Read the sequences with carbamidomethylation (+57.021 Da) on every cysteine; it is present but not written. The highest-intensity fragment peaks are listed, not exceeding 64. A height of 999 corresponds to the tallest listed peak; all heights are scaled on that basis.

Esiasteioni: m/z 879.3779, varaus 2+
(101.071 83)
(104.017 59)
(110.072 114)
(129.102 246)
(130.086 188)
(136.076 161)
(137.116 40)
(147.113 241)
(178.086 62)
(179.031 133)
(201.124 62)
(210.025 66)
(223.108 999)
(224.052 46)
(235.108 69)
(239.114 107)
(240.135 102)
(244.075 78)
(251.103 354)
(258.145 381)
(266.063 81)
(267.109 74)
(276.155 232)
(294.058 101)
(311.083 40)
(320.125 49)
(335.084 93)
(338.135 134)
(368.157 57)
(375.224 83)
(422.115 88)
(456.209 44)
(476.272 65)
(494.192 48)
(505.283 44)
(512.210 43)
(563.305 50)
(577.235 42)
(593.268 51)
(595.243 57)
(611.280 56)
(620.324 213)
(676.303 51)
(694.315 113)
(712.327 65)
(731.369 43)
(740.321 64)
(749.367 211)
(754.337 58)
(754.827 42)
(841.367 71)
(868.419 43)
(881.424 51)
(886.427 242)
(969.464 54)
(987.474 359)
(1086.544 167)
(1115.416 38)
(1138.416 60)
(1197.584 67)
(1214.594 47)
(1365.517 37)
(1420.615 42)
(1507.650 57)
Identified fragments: 147.113 is y(1) | 276.155 is y(2) | 375.224 is y(3) | 476.272 is y(4) | 563.305 is y(5) | 620.324 is y(6) | 749.367 is y(7) | 886.427 is y(8) | 1420.615 is y(12) | 1507.650 is y(13) | 754.337 is y(13)++ | 251.103 is b(2) | 338.135 is b(3) | 129.102 is y(1)-H2O | 130.086 is y(1)-NH3 | 258.145 is y(2)-H2O | 868.419 is y(8)-H2O | 969.464 is y(9)-CH4SO | 320.125 is b(3)-H2O | 1365.517 is b(12)-H2O | 223.108 is a(2) | 201.124 is TV internal | 239.114 is HE-CO internal | 267.109 is HE internal | 101.071 is immonium Q | 110.072 is immonium H | 136.076 is immonium Y
Candidates:
* SYSCQVM[+15.9949]HEGSTVEK - very strong
PTMs: oxidation on M7 | Chemical formula: C71H112N20O28S2 | Monoisotopic mass: 1756.7396 Da | Intensity explained: 63% | Backbone bonds with an ion: 10 of 14 | Organism: Homo sapiens | Residues the ladder does not order: S1-Y2, C4-M7

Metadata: The specimen is from Homo sapiens. The sample: material: breast tumour tissue (FFPE) spiked with super-SILAC mix. The enzyme used for digestion was trypsin. Fragmented using HCD.